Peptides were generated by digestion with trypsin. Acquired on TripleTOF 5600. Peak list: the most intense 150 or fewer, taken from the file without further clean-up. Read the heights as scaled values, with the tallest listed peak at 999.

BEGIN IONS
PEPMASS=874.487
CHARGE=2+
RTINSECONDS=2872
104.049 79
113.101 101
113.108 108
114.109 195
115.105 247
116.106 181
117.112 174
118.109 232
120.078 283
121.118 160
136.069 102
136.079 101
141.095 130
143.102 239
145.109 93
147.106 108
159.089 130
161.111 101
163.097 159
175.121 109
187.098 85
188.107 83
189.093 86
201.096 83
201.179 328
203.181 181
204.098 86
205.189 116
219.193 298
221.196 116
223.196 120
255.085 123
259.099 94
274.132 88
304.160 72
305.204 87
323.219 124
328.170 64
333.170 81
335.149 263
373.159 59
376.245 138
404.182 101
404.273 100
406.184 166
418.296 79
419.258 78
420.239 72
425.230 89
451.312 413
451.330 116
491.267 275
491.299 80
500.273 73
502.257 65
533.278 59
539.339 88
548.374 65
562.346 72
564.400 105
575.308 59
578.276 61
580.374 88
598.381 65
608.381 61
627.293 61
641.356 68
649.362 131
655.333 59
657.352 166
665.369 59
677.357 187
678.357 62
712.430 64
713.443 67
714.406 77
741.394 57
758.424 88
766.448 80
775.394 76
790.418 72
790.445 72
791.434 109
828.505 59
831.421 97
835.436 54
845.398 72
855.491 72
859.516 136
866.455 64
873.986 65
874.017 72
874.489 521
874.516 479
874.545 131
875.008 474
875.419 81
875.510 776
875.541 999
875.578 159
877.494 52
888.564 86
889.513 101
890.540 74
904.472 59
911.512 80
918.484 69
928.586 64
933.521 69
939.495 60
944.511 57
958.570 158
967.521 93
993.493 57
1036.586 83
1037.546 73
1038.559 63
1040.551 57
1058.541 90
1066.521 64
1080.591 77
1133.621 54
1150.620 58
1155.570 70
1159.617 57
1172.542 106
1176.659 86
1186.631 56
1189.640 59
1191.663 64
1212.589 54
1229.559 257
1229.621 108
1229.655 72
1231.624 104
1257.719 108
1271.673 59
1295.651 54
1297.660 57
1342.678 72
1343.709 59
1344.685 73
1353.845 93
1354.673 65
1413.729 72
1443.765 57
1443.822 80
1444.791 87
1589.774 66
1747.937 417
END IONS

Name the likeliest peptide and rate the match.
[+304.2054]-ADWLVFNFK[+304.2054] (confidence 99%)

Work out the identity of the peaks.
113.10 (tag reporter); 113.11 (tag reporter); 114.11 (tag reporter); 115.11 (tag reporter); 116.11 (tag reporter); 117.11 (tag reporter); 118.11 (tag reporter); 121.12 (tag reporter); 159.09 (immonium W); 376.25 (b1); 451.31 (y1); 491.27 (b2); 580.37 (y2-H2O); 598.38 (y2); 649.36 (a3); 677.36 (b3); 678.36 (b3 13C); 712.43 (y3); 790.45 (b4); 889.51 (b5); 958.57 (y5); 1036.59 (b6); 1150.62 (b7); 1257.72 (y7)

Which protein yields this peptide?
phosphoserine phosphatase (Ahy_B10g105265, A0A444X7N1), residues 316 to 324.